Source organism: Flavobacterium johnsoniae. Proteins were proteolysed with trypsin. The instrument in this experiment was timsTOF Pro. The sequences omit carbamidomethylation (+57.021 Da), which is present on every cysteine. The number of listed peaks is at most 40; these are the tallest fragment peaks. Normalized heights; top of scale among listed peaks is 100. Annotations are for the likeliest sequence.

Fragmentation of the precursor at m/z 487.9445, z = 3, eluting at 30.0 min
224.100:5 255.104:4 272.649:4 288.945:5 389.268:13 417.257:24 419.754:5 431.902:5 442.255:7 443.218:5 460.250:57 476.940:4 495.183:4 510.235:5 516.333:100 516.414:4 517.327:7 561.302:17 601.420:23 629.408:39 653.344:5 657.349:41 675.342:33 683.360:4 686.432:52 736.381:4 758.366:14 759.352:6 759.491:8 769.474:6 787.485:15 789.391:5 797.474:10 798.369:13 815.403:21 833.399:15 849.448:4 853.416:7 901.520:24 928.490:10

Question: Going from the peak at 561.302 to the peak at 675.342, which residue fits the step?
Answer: The step is 114.040; asparagine (N) has residue mass 114.043 and matches it.

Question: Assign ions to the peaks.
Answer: 389.268: a3, 417.257: b3, 442.255: b8-H2O²⁺, 443.218: y4-NH3, 460.250: y4, 516.333: b4, 561.302: y5, 601.420: a5, 629.408: b5, 675.342: y6, 686.432: b6, 758.366: y7-H2O, 759.352: y7-NH3, 769.474: b7-H2O, 787.485: b7, 815.403: y8-H2O, 833.399: y8, 901.520: b8, 928.490: y9-H2O

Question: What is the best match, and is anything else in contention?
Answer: RFLVIGTNTPSTR
ID confidence: secure, 99%